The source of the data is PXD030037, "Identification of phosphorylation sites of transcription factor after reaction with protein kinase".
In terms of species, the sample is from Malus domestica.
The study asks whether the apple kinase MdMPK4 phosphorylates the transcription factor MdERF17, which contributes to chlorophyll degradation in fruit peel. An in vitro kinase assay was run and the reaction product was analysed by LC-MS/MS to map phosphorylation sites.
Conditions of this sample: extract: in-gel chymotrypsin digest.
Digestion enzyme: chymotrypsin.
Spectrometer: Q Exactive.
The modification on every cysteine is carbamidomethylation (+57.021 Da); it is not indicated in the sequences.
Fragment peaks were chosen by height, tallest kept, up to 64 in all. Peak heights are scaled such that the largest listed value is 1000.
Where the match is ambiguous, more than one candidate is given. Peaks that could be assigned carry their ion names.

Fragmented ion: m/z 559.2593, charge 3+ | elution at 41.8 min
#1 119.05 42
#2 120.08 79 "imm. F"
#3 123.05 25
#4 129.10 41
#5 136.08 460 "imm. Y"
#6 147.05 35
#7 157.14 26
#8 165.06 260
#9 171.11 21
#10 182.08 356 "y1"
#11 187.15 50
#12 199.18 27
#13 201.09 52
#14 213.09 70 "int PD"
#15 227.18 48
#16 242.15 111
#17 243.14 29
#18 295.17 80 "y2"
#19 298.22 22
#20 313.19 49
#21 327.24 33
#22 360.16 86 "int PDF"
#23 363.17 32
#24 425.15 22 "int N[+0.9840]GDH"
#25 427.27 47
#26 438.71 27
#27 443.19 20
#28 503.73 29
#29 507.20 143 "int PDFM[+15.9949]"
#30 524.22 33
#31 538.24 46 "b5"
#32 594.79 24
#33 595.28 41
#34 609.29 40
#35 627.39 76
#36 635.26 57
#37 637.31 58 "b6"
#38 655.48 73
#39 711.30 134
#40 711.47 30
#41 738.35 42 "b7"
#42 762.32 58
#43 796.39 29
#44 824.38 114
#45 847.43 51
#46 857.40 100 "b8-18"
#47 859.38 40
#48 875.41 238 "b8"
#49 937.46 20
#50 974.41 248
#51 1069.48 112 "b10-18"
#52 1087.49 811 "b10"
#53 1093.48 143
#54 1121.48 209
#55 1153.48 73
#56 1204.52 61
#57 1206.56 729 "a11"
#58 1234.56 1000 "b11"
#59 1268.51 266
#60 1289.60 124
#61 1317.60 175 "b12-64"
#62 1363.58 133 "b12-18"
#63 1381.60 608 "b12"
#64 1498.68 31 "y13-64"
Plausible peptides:
1. LN[+0.9840]GDHVTHPDFM[+15.9949]LY [probable]
Modifications: deamidation on N2 and oxidation on M12
Calculated monoisotopic mass: 1674.7348 Da
Precursor error: +12.7 ppm
Bonds covered: 8 of 13
From protein: Glutathione S-transferase class-mu 26 kDa isozyme (P08515)
Protein positions: 143-156
Species: Schistosoma japonicum
Stretches of unproven order: L1-H5, P9-D10